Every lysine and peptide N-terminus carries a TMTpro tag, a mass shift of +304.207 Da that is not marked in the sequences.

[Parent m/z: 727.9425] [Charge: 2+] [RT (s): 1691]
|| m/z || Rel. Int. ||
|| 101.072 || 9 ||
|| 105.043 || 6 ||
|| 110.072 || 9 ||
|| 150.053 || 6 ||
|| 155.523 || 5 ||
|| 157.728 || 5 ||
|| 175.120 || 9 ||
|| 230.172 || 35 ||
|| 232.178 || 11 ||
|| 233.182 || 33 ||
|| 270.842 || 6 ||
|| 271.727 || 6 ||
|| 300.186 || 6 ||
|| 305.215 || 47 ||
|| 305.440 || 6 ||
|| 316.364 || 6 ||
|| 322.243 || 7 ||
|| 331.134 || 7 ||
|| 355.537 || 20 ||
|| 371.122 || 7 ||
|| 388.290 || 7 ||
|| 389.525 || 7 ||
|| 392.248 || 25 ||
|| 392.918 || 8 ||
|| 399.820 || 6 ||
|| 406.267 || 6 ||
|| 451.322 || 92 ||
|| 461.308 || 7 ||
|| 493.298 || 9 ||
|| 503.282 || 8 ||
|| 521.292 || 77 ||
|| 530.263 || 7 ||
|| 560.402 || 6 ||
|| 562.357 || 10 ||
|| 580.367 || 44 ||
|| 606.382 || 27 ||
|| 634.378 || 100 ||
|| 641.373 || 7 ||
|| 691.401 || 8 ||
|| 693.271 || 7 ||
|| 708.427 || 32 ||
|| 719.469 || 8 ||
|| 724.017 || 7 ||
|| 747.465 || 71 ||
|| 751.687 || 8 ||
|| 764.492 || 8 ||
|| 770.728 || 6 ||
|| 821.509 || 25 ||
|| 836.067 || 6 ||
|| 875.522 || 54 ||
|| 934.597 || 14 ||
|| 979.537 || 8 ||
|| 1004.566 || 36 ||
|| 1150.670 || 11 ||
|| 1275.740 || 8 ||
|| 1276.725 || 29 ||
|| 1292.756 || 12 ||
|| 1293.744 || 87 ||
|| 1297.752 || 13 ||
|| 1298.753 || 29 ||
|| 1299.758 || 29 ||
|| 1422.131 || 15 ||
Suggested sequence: SELLQEK
Confidence: confident, 99%
Theoretical neutral mass: 1453.8637 Da
Mass error: +4.6 ppm
Matched intensity: 57%
Cleavages seen: 6 of 6
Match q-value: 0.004
Observed mass: 1453.870 Da
Order taken from the database: none
Ions assigned:
101.072  Q immonium
305.215  cleaved tag
392.248  b1
451.322  y1
493.298  a2
503.282  b2-H2O
521.292  b2
562.357  y2-H2O
580.367  y2
606.382  a3
634.378  b3
691.401  y3-NH3
708.427  y3
719.469  a4
747.465  b4
821.509  y4
875.522  b5
934.597  y5
1004.566  b6

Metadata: The sample analysed here came from Mus musculus. Recorded for this sample: run type: fraction series; material: white adipose tissue; fraction: basic pH reverse phase fraction 26. Protease used: trypsin. Which instrument and fragmentation? Q Exactive HF and HCD.